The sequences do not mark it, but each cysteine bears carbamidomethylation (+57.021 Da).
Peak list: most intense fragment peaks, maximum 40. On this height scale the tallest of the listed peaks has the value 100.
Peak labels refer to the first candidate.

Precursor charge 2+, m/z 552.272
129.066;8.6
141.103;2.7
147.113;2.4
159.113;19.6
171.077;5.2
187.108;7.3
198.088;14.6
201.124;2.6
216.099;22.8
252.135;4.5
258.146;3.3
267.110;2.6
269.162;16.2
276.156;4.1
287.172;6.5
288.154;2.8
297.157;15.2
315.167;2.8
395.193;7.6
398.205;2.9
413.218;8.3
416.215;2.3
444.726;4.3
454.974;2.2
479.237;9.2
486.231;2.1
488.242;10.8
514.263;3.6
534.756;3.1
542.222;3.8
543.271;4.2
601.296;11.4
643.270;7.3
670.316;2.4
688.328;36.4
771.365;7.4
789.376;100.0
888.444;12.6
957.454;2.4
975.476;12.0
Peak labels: [(147.113, "y1"), (276.156, "y2"), (413.218, "y3"), (514.263, "y4"), (601.296, "y5"), (688.328, "y6"), (789.376, "y7"), (395.193, "y7++"), (888.444, "y8"), (444.726, "y8++"), (975.476, "y9"), (488.242, "y9++"), (129.066, "b2"), (216.099, "b3"), (315.167, "b4"), (416.215, "b5"), (258.146, "y2-H2O"), (670.316, "y6-H2O"), (771.365, "y7-H2O"), (479.237, "y9-H2O++"), (198.088, "b3-H2O"), (297.157, "b4-H2O"), (398.205, "b5-H2O"), (287.172, "a4"), (543.271, "precursor-H2O++"), (159.113, "int. SV-CO"), (187.108, "int. SV"), (201.124, "int. VT"), (267.110, "int. HE"), (288.154, "int. SVT")]
Ranking:
- GASVTSSTHEK	0.99
Mods: none | Chemical formula: C44H74N14O19 | Intensity explained: 88% | Bonds covered: 9 of 10 | Protein match: DNA-directed RNA polymerase III subunit RPC2 (POLR3B, Q9NW08) | Residues: 200-210

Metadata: Derived from Homo sapiens. Fragmentation = HCD.